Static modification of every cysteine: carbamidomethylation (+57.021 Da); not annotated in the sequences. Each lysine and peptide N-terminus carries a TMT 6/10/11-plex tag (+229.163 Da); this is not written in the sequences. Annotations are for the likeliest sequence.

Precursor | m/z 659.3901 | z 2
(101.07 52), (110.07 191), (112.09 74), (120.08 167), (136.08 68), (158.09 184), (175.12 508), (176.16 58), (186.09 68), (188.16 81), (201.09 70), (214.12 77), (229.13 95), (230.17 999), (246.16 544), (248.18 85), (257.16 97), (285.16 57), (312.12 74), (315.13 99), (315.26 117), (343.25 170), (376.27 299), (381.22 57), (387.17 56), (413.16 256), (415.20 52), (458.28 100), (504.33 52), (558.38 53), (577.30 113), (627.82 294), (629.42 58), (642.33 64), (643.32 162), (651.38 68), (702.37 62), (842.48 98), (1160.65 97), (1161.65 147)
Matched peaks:
immonium Q	101.07
intact tag	230.17
a1	315.26
b1	343.25
y1	376.27
b2	458.28
y2	504.33
y5-H2O	842.48
Best hit: LDENLQK
Posterior probability: 90%
Elemental formula: C52[13C]8H102N12[15N]2O18; Theoretical neutral mass: 1316.7706 Da; Cleavages seen: 4 of 6; Source protein: Cyclin-dependent kinase 12 (Cdk12, Q14AX6); Organism: Mus musculus; Measured neutral mass: 1316.766 Da

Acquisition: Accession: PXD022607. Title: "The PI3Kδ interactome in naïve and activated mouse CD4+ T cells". Organism: Mus musculus. Recorded for this sample: material: CD4+ T cell blasts; extract: streptavidin affinity purification; mixed: p110δ-AviTag vs control pull-down, unstimulated vs TCR-stimulated. Protease: trypsin. Acquisition: HCD on Q Exactive Plus.